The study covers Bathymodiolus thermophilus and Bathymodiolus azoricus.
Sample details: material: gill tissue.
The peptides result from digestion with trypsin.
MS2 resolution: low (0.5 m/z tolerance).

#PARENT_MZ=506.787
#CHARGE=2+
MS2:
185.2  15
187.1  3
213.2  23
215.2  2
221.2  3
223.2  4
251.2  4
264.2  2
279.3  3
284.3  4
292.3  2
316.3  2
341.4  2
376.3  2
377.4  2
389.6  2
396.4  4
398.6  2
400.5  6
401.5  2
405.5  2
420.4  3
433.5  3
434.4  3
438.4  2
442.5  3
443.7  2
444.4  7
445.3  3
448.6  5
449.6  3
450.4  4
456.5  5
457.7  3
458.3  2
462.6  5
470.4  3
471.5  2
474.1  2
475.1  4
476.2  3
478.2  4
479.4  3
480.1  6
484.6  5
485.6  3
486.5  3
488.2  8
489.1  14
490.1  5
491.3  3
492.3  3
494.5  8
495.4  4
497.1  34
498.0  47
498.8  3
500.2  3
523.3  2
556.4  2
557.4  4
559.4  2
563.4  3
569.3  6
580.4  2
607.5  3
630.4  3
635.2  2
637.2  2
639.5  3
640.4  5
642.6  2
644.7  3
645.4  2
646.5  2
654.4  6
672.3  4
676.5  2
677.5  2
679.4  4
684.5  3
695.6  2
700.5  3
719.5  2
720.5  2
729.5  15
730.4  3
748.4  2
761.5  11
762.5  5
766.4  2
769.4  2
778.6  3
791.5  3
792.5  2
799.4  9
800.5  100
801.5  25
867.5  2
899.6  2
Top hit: IVAGDIPAEK
Posterior probability: 99%
Runners-up: nothing close
PTMs: none; Share of listed intensity explained: 45%; Bond coverage: 5 of 9; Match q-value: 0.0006; Order not shown by the fragments: I1-V2, P7-K10
Peak assignments:
y8 800.5
precursor-H2O++ 498.0
y8 13C 801.5
b2 213.2
a2 185.2
y7 729.5
y4 444.4
y6-H2O 654.4
b6 569.3
b3 284.3
y5 557.4
y7 13C 730.4
y4 13C 445.3
b4 341.4